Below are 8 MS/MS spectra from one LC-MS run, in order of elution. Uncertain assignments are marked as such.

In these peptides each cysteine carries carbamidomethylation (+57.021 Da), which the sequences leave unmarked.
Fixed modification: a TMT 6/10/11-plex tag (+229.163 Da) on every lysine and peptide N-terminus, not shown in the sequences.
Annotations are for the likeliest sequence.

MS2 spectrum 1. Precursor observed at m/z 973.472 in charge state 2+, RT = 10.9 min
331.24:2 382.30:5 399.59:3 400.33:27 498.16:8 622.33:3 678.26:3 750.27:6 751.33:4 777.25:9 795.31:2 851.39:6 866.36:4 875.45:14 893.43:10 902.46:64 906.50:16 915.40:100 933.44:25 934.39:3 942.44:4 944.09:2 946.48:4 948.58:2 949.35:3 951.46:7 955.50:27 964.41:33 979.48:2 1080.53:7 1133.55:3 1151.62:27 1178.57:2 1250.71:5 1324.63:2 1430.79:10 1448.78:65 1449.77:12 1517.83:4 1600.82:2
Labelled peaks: y(6) at 622.33 | y(8) at 750.27 | y(9) at 851.39 | y(10) at 979.48 | y(11) at 1080.53 | y(12) at 1151.62 | y(13) at 1250.71 | y(15) at 1448.78 | b(1) at 331.24 | b(2) at 498.16 | b(5) at 795.31 | b(6) at 866.36 | b(11) at 1324.63 | y(12)-H2O at 1133.55 | y(15)-H2O at 1430.79 | y(16)-H3PO4 at 1517.83 | b(2)-H3PO4 at 400.33 | b(4)-H2O at 678.26 | b(5)-H2O at 777.25 | b(7)-H2O at 949.35 | b(9)-H2O at 1178.57 | precursor-H2O²⁺ at 964.41 | y(15) M+1 at 1449.77
Proposed sequence: TS(ph)PTVATQTGASATSTR
P(correct): 0.99
Other possibilities: none in contention
Calculated mass: 1944.9357 Da | Observed mass: 1944.929 Da

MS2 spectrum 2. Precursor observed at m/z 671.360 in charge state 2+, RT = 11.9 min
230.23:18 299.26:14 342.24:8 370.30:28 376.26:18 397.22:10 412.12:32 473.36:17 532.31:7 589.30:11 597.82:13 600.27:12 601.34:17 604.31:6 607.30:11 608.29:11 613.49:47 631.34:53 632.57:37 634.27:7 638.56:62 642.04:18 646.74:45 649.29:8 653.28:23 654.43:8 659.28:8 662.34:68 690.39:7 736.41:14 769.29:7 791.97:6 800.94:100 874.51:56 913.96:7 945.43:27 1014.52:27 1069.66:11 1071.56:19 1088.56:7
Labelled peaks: y(1) at 376.26 | y(3) at 532.31 | y(4) at 589.30 | y(5) at 690.39 | y(7) at 874.51 | y(8) at 945.43 | y(8)²⁺ at 473.36 | b(1) at 397.22 | b(2)-H3PO4 at 370.30 | b(4)-H2O at 634.27 | b(7)-H3PO4 at 769.29 | precursor-H2O²⁺ at 662.34
Proposed sequence: S(ph)APSTGGVK
P(correct): 0.99
Other possibilities: none in contention
Calculated mass: 1340.7107 Da | Observed mass: 1340.705 Da

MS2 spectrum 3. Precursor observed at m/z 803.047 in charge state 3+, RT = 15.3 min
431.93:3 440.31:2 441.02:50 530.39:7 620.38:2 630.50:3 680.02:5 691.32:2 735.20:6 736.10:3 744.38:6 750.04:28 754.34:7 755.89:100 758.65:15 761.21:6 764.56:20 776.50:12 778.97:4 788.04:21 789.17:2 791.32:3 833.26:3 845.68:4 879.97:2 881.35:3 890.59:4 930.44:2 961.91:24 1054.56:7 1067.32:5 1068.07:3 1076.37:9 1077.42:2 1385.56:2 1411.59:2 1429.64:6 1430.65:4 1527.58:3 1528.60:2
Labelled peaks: y(3) at 530.39 | y(6)²⁺ at 441.02 | y(9)²⁺ at 630.50 | y(10)²⁺ at 680.02 | y(11)²⁺ at 744.38 | y(12)²⁺ at 788.04 | y(13)²⁺ at 845.68 | b(5) at 833.26 | b(11) at 1527.58 | b(11)²⁺ at 764.56 | y(12)-H2O²⁺ at 778.97 | y(14)-H3PO4²⁺ at 879.97 | b(4)-H3PO4 at 620.38 | b(11)-H3PO4 at 1429.64 | b(14)-H3PO4²⁺ at 890.59 | b(11)-H3PO4 M+1 at 1430.65 | b(11) M+1 at 1528.60
Proposed sequence: GYTS(ph)DSEVYTDHGRPGK
P(correct): 0.85
Other possibilities: GYT(ph)SDSEVYTDHGRPGK (0.10); GYTSDS(ph)EVYTDHGRPGK (0.05)
These differ only in where the modification sits.
Calculated mass: 2406.1259 Da | Observed mass: 2406.119 Da

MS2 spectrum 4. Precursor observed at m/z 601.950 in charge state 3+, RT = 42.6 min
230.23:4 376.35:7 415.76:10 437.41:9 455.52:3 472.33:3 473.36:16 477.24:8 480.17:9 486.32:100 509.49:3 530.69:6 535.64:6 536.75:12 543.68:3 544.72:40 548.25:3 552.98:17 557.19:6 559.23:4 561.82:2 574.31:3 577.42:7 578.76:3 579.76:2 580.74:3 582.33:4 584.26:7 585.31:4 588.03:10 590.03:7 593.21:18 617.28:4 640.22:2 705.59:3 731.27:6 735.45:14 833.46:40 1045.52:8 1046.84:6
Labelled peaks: y(1) at 376.35 | y(2) at 473.36 | y(3) at 640.22 | y(6)²⁺ at 486.32 | y(10)²⁺ at 731.27 | b(5) at 833.46 | y(6)-H3PO4²⁺ at 437.41 | y(6)-H2O²⁺ at 477.24 | b(5)-H3PO4 at 735.45 | b(9)-H3PO4²⁺ at 617.28
Proposed sequence: LPS(ph)PEPSM(ox)S(ph)PK
P(correct): 0.95
Other possibilities: none in contention
Calculated mass: 1802.8333 Da | Observed mass: 1802.828 Da

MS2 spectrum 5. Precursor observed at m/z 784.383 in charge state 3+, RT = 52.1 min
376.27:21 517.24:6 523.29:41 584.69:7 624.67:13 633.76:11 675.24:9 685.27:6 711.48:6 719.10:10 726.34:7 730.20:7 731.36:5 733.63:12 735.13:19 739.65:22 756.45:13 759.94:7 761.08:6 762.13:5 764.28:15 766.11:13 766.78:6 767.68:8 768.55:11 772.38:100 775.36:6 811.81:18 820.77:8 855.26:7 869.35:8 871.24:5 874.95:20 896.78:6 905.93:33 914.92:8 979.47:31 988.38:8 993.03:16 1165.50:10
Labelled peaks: y(1) at 376.27 | y(2) at 523.29 | y(4) at 711.48 | y(5) at 768.55 | y(6) at 869.35 | y(12)²⁺ at 775.36 | b(3) at 517.24 | b(9) at 1165.50 | b(10)²⁺ at 633.76 | b(14)²⁺ at 820.77 | b(16)²⁺ at 914.92 | b(17)²⁺ at 988.38 | y(12)-H3PO4²⁺ at 726.34 | b(7)-H3PO4 at 871.24 | b(14)-H2O²⁺ at 811.81 | b(16)-H2O²⁺ at 905.93 | b(17)-H2O²⁺ at 979.47 | b(10)-H2O²⁺ or y(3) at 624.67
Proposed sequence: SAESPTS(ph)PVTSETGSTFK
P(correct): 0.60
Other possibilities: SAES(ph)PTSPVTSETGSTFK (0.15); SAESPTSPVTS(ph)ETGSTFK (0.15)
These differ only in where the modification sits.
Observed mass: 2350.127 Da

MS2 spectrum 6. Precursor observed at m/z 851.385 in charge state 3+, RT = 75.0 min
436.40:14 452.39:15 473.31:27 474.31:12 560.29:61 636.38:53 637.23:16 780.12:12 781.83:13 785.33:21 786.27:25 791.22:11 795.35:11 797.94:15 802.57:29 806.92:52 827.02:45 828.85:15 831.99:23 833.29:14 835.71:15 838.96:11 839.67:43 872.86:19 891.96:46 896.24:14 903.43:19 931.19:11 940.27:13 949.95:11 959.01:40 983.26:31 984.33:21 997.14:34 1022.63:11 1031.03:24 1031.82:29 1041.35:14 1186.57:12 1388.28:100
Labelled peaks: y(4) at 436.40 | y(6) at 636.38 | y(9) at 903.43 | y(15)²⁺ at 785.33 | y(16)²⁺ at 828.85 | b(4) at 795.35 | b(5) at 896.24 | b(6) at 983.26 | b(15)²⁺ at 959.01 | y(16)-H3PO4²⁺ at 780.12 | b(15)-H2O²⁺ at 949.95 | y(9)²⁺ or a(2) at 452.39 | y(6) M+1 at 637.23 | b(6) M+1 at 984.33
Proposed sequence: YSEWTSPAEDSS(ph)PGISLSSSR
P(correct): 0.45
Other possibilities: YSEWTSPAEDS(ph)SPGISLSSSR (0.40); YSEWTS(ph)PAEDSSPGISLSSSR (0.05)
These differ only in where the modification sits.
Observed mass: 2551.133 Da

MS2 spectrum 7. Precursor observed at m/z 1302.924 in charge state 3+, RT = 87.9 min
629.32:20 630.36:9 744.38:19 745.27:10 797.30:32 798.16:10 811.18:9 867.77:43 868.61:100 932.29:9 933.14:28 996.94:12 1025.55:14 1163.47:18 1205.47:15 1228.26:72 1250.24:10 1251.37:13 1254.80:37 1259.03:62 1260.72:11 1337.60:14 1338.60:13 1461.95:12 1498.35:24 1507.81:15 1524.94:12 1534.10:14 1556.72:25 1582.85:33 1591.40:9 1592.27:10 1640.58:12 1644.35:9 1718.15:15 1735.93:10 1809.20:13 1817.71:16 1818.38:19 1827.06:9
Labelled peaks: y(4) at 797.30 | b(4) at 629.32 | b(5) at 744.38 | b(11)²⁺ at 867.77 | b(14)²⁺ at 996.94 | b(17)²⁺ at 1163.47 | b(23)²⁺ at 1498.35 | y(14)-H3PO4 at 1817.71 | b(4) M+1 at 630.36 | b(5) M+1 at 745.27 | y(4) M+1 at 798.16
Proposed sequence: QGVDDIEKFEDEGAGFEESS(ph)ETGDYEEK
P(correct): 0.35
Other possibilities: QGVDDIEKFEDEGAGFEES(ph)SETGDYEEK (0.30); QGVDDIEKFEDEGAGFEESSET(ph)GDYEEK (0.20)
These differ only in where the modification sits.
Observed mass: 3905.750 Da

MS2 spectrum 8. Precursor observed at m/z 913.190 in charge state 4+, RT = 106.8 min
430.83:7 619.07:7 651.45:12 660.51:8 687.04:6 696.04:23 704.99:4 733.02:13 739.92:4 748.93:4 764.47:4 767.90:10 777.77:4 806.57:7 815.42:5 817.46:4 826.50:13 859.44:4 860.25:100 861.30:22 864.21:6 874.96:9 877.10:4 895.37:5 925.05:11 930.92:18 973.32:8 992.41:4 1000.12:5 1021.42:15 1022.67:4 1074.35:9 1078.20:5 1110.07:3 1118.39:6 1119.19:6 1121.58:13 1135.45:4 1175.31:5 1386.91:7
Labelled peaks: y(7) at 860.25 | y(7)²⁺ at 430.83 | y(8) at 973.32 | y(9) at 1074.35 | y(11)²⁺ at 651.45 | y(13)²⁺ at 764.47 | y(17)²⁺ at 1000.12 | y(19)²⁺ at 1078.20 | y(20)²⁺ at 1121.58 | b(7) at 1021.42 | b(8) at 1135.45 | b(14)²⁺ at 826.50 | b(20)²⁺ at 1175.31 | y(7) M+1 at 861.30
Proposed sequence: INSS(ph)PNVNTTASGVEDLNIIQVTIPDDDNER
P(correct): 0.70
Other possibilities: INS(ph)SPNVNTTASGVEDLNIIQVTIPDDDNER (0.15)
These differ only in where the modification sits.
Observed mass: 3648.731 Da

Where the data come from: The material is from Homo sapiens. Experimental condition: strain: HEK293T; material: cells; extract: phosphopeptide enrichment (Fe-NTA); fraction: 4. Peptides were generated by digestion with trypsin. The spectra come from Orbitrap Fusion Lumos, and fragmentation was by CID. Fragment m/z values are accurate only to about 0.5.